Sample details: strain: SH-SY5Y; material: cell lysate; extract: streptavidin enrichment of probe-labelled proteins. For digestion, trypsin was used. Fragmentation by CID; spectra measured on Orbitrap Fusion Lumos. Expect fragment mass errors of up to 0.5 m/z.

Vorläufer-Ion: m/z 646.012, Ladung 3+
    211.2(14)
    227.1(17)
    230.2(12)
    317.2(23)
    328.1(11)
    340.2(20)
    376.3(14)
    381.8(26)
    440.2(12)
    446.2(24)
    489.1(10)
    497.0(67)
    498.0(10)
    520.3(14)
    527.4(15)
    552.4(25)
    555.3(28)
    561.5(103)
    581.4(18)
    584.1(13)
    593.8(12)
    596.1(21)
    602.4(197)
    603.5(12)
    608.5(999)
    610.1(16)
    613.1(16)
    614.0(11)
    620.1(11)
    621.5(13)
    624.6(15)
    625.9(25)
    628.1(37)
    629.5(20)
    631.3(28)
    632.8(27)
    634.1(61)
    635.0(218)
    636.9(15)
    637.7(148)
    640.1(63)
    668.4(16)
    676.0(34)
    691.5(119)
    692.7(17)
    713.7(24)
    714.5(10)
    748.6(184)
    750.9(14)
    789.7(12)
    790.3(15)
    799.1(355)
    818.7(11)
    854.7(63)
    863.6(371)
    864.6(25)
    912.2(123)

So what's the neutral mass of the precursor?
Result 1935.014 Da; calc: (m/z − 1.00728) × 3.

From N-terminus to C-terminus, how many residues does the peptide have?
14 residues.

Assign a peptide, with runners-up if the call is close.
{"LPETNLFETEETRK[+229.1629]": 0.99}

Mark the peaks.
317.2 y_3 2+, 381.8 y_4 2+, 446.2 y_5 2+, 497.0 y_6 2+, 552.4 y_7-H2O 2+, 555.3 b_5, 561.5 y_7 2+, 602.4 y_13-H2O 3+, 608.5 y_13 3+, 625.9 y_8-H2O 2+, 635.0 y_8 2+, 640.1 precursor-H2O 3+, 691.5 y_9 2+, 748.6 y_10 2+, 799.1 y_11 2+, 854.7 y_12-H2O 2+, 863.6 y_12 2+, 912.2 y_13 2+

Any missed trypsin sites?
The number of missed sites is 1: after R13.

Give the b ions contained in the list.
b5.